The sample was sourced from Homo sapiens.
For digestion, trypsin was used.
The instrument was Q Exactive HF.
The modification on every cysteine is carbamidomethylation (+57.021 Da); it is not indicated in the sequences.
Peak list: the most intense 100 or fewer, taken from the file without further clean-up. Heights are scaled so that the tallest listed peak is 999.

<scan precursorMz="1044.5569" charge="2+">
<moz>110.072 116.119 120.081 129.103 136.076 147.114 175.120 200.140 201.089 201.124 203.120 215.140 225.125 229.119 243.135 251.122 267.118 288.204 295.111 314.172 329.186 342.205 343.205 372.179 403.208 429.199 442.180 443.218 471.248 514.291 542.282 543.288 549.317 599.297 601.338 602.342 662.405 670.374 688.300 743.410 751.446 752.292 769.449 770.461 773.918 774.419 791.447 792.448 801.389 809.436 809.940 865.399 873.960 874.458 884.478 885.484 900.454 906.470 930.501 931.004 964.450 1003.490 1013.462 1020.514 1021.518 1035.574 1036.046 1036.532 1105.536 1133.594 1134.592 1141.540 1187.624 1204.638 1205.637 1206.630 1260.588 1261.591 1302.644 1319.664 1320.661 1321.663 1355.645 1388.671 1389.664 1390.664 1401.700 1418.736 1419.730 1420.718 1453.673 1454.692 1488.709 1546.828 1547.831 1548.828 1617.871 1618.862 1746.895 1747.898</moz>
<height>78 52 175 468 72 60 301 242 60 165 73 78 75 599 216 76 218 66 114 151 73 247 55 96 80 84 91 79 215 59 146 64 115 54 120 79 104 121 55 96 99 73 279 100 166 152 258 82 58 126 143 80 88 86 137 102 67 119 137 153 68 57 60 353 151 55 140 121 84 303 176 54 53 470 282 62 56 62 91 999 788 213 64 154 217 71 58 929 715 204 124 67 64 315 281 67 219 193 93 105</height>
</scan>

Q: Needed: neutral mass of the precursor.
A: 2087.099 Da, which is the difference m/z − 1.00728 multiplied by 2.

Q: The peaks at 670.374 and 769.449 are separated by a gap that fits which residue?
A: That is a gap of 99.075, so it matches valine (V) (residue mass 99.068).

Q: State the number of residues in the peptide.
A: Residue count: 18.

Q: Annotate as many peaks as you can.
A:
175.120  y1 +R
288.204  y2 +L
549.317  y4 +NF
662.405  y5 +I
791.447  y6 +E
906.470  y7 +D
1020.514  y8 +N
1133.594  y9 +L
1204.638  y10 +A
1319.664  y11 +D
1418.736  y12 +V
1546.828  y13 +K
773.918  y13++
1617.871  y14 +A
809.436  y14++
1746.895  y15 +E
873.960  y15++
930.501  y16++ +L
229.119  b2 +VE
342.205  b3 +L
471.248  b4 +E
542.282  b5 +A
670.374  b6 +K
769.449  b7 +V
884.478  b8 +D
1003.490  y8-NH3
1187.624  y10-NH3
1302.644  y11-NH3
1401.700  y12-NH3
751.446  b7-H2O
201.124  a2
514.291  a5
1036.046  precursor-NH3++
200.140  int AK
201.089  int EA
215.140  int EL-CO
225.125  int EL-H2O
243.135  int EL
314.172  int LEA
329.186  int EAK
372.179  int ELE
443.218  int ELEA
120.081  imm F
343.205  b3 M+1
543.288  b5 M+1
774.419  y13++ M+1
792.448  y6 M+1
809.940  y14++ M+1
874.458  y15++ M+1
885.484  b8 M+1
931.004  y16++ M+1
1021.518  y8 M+1
1134.592  y9 M+1
1205.637  y10 M+1
1320.661  y11 M+1
1321.663  y11 M+2
1419.730  y12 M+1
1547.831  y13 M+1
1548.828  y13 M+2
1618.862  y14 M+1
1747.898  y15 M+1

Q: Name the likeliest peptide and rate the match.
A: VELEAKVDALNDEINFLR
Assignment confidence: almost certain